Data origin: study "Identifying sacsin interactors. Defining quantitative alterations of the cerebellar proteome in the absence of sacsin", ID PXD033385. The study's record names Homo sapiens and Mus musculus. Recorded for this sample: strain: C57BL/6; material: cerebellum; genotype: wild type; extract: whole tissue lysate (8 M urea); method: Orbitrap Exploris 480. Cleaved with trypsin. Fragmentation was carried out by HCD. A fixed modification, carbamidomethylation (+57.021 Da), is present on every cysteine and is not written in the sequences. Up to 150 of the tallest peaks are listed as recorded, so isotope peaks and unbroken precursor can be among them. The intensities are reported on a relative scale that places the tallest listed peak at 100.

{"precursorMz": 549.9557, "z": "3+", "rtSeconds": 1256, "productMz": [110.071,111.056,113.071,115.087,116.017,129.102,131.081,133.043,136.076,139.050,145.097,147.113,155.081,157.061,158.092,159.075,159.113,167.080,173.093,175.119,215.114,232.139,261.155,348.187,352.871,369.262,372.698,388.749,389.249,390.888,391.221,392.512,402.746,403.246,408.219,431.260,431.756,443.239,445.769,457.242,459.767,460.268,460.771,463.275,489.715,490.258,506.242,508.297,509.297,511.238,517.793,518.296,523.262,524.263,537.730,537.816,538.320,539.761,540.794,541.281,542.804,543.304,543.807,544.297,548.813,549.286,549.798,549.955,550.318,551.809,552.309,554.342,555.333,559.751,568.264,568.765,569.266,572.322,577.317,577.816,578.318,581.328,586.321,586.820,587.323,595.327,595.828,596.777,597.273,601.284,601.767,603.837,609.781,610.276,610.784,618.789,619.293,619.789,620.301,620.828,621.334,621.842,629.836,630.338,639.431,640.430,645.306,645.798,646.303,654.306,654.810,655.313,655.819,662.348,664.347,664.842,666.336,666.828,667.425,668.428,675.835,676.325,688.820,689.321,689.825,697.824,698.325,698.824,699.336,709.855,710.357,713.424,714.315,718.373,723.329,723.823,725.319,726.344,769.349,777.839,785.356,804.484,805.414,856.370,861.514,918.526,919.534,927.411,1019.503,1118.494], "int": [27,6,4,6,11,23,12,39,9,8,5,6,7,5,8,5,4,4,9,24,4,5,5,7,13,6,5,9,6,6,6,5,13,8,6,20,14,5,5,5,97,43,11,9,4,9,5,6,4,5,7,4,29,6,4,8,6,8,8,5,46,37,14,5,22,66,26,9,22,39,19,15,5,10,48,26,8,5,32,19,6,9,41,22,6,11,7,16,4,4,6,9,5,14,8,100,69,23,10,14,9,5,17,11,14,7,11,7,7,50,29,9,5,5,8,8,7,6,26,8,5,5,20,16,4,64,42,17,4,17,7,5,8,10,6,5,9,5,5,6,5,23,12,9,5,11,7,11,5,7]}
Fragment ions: 147.11 [y1 +K] | 261.16 [y3 +GG] | 131.08 [y3++] | 348.19 [y4 +S] | 490.26 [y6 +AA] | 718.37 [y8 +VE] | 1019.50 [y11 +DVS] | 372.70 [b7++] | 129.10 [y1-H2O] | 549.96 [parent+++]
Peptide call: KSDGKIDVSVEAASGGK
Estimated confidence: 0.90
Molecular formula: C68H118N20O27 | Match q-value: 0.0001 | Source protein: Dihydrolipoyl dehydrogenase, mitochondrial (Dld, O08749) | Protein positions: 284-300 | Protein's organism: Mus musculus | Observed mass: 1646.845 Da | Stretches of unproven order: K1-I6, V8-S9, V10-E11